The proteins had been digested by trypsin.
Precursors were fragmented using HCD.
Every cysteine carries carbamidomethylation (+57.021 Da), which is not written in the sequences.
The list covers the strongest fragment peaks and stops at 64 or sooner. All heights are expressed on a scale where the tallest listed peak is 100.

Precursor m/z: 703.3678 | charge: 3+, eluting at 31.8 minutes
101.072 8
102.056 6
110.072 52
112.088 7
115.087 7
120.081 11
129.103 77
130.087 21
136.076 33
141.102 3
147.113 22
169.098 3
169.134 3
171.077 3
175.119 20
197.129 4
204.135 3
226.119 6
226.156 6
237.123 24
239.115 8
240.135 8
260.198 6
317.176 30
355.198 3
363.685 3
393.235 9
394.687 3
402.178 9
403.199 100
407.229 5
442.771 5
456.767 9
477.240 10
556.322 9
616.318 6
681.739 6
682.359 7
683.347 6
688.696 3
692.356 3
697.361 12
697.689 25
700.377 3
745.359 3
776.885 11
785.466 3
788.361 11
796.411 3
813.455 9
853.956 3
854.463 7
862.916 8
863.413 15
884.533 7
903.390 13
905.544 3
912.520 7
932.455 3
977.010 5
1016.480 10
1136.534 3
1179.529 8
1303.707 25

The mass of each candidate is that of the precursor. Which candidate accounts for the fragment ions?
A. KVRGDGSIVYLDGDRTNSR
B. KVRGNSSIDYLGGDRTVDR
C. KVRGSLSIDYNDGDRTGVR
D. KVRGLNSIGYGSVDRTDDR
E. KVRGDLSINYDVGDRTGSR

It's A: KVRGDGSIVYLDGDRTNSR. Totals of matched b and y ions: 13 for A, 2 for B, 2 for C, 2 for D and 4 for E.

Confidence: 0.99
Fragment ions:
175.119,y1+
477.240,y4+
317.176,y5++
403.199,y7++
776.885,y14++
862.916,y16++
556.322,b5+
700.377,b7+
813.455,b8+
407.229,b8++
912.520,b9+
456.767,b9++
1303.707,b12+
616.318,y5-NH3+
788.361,y7-NH3+
394.687,y7-NH3++
903.390,y8-NH3+
1016.480,y9-NH3+
1179.529,y10-NH3+
932.455,y17-NH3++
682.359,b7-H2O+
683.347,b7-NH3+
785.466,a8+
884.533,a9+
697.361,prec-H2O+++
697.689,prec-NH3+++
112.088,Imm-R-NH3
136.076,Imm-Y
863.413,y16++ isotope